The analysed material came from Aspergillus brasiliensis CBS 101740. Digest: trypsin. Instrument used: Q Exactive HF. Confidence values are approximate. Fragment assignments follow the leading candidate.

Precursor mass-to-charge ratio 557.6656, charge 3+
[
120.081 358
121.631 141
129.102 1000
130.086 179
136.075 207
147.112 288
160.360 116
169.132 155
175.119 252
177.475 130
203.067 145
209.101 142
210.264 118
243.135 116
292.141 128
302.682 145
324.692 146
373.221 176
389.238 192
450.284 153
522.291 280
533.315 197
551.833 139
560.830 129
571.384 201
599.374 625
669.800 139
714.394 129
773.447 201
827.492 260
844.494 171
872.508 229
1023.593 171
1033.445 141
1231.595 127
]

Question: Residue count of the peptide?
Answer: Its length is 15 residues.

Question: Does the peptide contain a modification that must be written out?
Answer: No, none.

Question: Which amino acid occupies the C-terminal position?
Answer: Residue: lysine (K).

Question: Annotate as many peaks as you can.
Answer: {"147.112": "y1 +K", "389.238": "y3 +LE", "599.374": "y5 +PI", "714.394": "y6 +D", "827.492": "y7 +I", "1023.593": "y9 +PV", "560.830": "y10²⁺ +P", "450.284": "b4", "324.692": "b6²⁺ +TP", "373.221": "b7²⁺ +P", "844.494": "b8 +V", "129.102": "y1-H2O", "130.086": "y1-NH3", "551.833": "y10-H2O²⁺", "533.315": "b5-H2O", "522.291": "int(PPVID)"}

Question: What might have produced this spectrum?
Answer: KIAHTPPVIDPILEK
Probability: 99%